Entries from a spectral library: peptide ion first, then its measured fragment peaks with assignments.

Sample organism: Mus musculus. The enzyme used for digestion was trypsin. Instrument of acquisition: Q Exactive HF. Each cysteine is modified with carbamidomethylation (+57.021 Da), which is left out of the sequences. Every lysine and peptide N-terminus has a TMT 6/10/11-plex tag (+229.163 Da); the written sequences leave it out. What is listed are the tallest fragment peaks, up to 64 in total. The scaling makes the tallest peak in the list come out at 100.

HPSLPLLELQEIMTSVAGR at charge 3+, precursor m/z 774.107
102.055(8) "imm E"
104.054(15) "imm M"
110.072(9) "imm H"
112.076(9)
120.081(16)
133.086(11)
136.076(11)
141.066(10)
155.082(13)
158.093(10) "y1-NH3"
173.150(7)
175.119(21) "y1"
183.149(36) "LP-CO internal"
195.114(5)
211.145(28) "LP internal"
212.104(14)
214.083(10)
215.139(13) "LE-CO internal"
230.171(66) "whole tag"
232.141(10) "y2"
240.098(9) "QE-H2O internal"
242.150(9) "LQ internal"
243.134(12) "LE internal"
258.109(9) "QE internal"
267.156(12) "b3-H2O(2+)"
276.161(17) "b3(2+)"
303.178(11) "y3"
323.697(30) "b4-H2O(2+)"
324.228(11) "LPL internal"
332.703(30) "b4(2+)"
337.223(8)
339.235(13) "a1"
343.255(5)
353.183(9)
365.219(9)
367.229(58) "b1"
376.276(30)
381.230(41) "b5(2+)"
423.774(13)
437.771(51) "b6(2+)"
447.314(11)
453.272(11) "PLLE internal"
489.278(12) "y5"
494.314(16) "b7(2+)"
533.304(16) "b3-H2O"
551.313(21) "b3"
558.836(21) "b8(2+)"
590.329(22) "y6"
636.403(24) "a4"
646.390(16) "b4-H2O"
664.399(100) "b4"
721.367(37) "y7"
834.452(35) "y8"
862.450(19)
863.454(26)
874.536(25) "b6"
893.487(9)
963.495(29) "y9"
993.497(8)
994.493(13)
1074.528(15) "y10-NH3"
1091.554(19) "y10"
1116.665(17) "b8"
1204.635(12) "y11"
Probability correct: 0.99

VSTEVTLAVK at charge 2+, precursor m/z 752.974
101.072(3)
102.056(3) "imm E"
110.072(18)
120.081(6)
136.076(6)
158.093(3)
173.150(5)
175.119(10)
176.160(5)
185.092(2)
186.153(4)
188.160(8)
201.124(2) "VT internal"
213.088(3)
215.140(3) "TL internal"
226.119(2)
229.167(4)
230.171(100) "whole tag"
248.181(3)
273.213(2)
300.120(2) "STE-H2O internal"
301.210(3)
301.244(19) "a1"
318.130(2) "STE internal"
329.239(18) "b1"
345.197(3)
376.276(38) "y1"
386.259(2)
416.271(9) "b2"
450.242(2)
463.309(3)
473.294(2)
473.330(3)
475.345(16) "y2"
489.325(4) "a3"
517.318(8) "b3"
546.382(14) "y3"
547.258(7)
616.351(4)
618.367(7) "a4"
628.352(3) "b4-H2O"
634.293(2)
646.362(29) "b4"
659.468(6) "y4"
694.362(2)
717.438(4) "a5"
745.431(14) "b5"
747.376(2)
760.514(8) "y5"
802.452(5)
828.469(8) "b6-H2O"
846.480(18) "b6"
859.584(4) "y6"
931.570(2) "a7"
941.555(6) "b7-H2O"
959.560(17) "b7"
988.625(2) "y7"
1030.602(11) "b8"
1129.670(3) "b9"
1176.706(5) "y9"
1346.809(2)
1347.815(4)
1349.833(3)
1350.826(4)
Probability correct: 0.99

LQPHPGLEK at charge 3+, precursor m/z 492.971
101.072(3) "imm Q"
102.056(14) "imm E"
110.072(70) "imm H"
112.088(3)
116.071(4)
120.081(3)
155.082(23) "PG internal"
158.093(4)
173.093(3)
173.150(4)
175.119(12)
176.160(4)
201.088(3)
207.124(15) "PH-CO internal"
214.263(3)
222.163(6)
230.171(54) "whole tag"
235.119(4) "PH internal"
236.161(3)
240.171(4)
243.135(3) "LE internal"
268.166(4) "PGL internal"
269.125(3)
280.221(4)
287.136(3)
294.218(6)
304.162(10)
315.260(12) "a1"
336.762(8)
339.219(17)
343.255(44) "b1"
350.760(11)
353.217(4) "b4(2+)"
359.273(5)
360.281(17)
376.276(31) "y1"
386.744(3) "y5(2+)"
397.209(3) "PGLE internal"
400.793(12)
414.289(4)
414.790(34)
433.299(3)
443.319(12) "a2"
469.323(12)
470.312(4)
471.314(100) "b2"
483.319(13)
487.310(4) "y2-H2O"
489.361(3)
504.243(7)
505.319(25) "y2"
533.843(4)
547.839(5)
568.367(5) "b3"
587.430(4)
618.404(11) "y3"
633.284(5)
653.374(3)
675.425(43) "y4"
677.431(13) "a4"
705.427(9) "b4"
762.329(5)
772.478(18) "y5"
828.572(5)
Probability correct: 0.99

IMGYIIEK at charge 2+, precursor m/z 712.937
101.072(3)
110.072(4)
120.081(4)
136.076(8) "imm Y"
155.082(2)
159.092(3)
169.134(4)
173.150(4)
175.157(2)
176.160(4)
186.153(4)
188.160(7)
197.129(3)
226.119(2)
229.168(3)
230.171(100) "whole tag"
254.150(2)
302.588(2)
313.244(2)
315.260(24) "a1"
317.203(3)
334.176(2) "GYI internal"
342.272(2)
343.255(27) "b1"
349.217(1)
350.220(2)
352.133(8) "MGY internal"
368.232(2)
376.276(31) "y1"
385.238(2)
386.240(5)
420.196(2)
437.222(3)
446.301(2) "a2"
447.313(1)
465.218(3) "MGYI internal"
474.295(10) "b2"
487.308(1) "y2-H2O"
489.360(2)
503.324(1) "a3"
505.279(1)
505.319(15) "y2"
531.317(19) "b3"
550.309(1)
576.394(1)
618.404(15) "y3"
663.424(1)
666.386(16) "a4"
694.381(32) "b4"
731.487(8) "y4"
779.470(5) "a5"
803.412(3)
807.465(16) "b5"
894.552(3) "y5"
920.548(6) "b6"
951.577(6) "y6"
1049.594(4) "b7"
1082.617(10) "y7"
1195.699(2)
1266.731(3)
1267.729(6)
1269.747(6)
Probability correct: 0.99

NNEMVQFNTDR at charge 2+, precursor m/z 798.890
101.072(10) "imm Q"
104.053(10) "imm M"
112.087(13) "imm R-NH3"
115.087(6)
116.071(12)
120.081(25) "imm F"
158.093(22) "y1-NH3"
171.077(6)
173.150(8)
175.119(100) "y1"
176.160(9)
183.150(7)
186.153(7)
188.160(13)
216.098(7) "NT internal"
228.135(7) "VQ internal"
230.170(86) "whole tag"
244.093(8) "NE internal"
273.120(11) "y2-NH3"
287.192(12)
290.146(7) "y2"
316.218(8) "a1"
322.188(10)
344.213(21) "b1"
372.282(8)
375.133(6) "NEM internal"
376.276(10)
400.277(7)
430.262(8) "a2"
458.256(22) "b2"
488.213(10) "y4-NH3"
505.237(7) "y4"
512.306(8)
559.305(19) "a3"
583.341(11)
587.300(64) "b3"
629.384(7)
652.307(9) "y5"
690.344(11) "a4"
711.399(13)
718.341(67) "b4"
731.879(13)
758.430(10)
767.397(25)
780.364(8) "y6"
789.413(13) "a5"
790.367(8) "precursor-NH3(2+)"
817.409(35) "b5"
834.434(7)
879.433(7) "y7"
886.484(6)
928.441(6) "b6-NH3"
945.469(24) "b6"
1010.471(12) "y8"
1139.518(6) "y9"
1253.563(7) "y10"
1376.657(8)
1378.662(7)
1379.679(7)
1422.629(9)
1424.625(7)
1438.639(13)
1439.634(25)
1442.651(17)
Probability correct: 0.99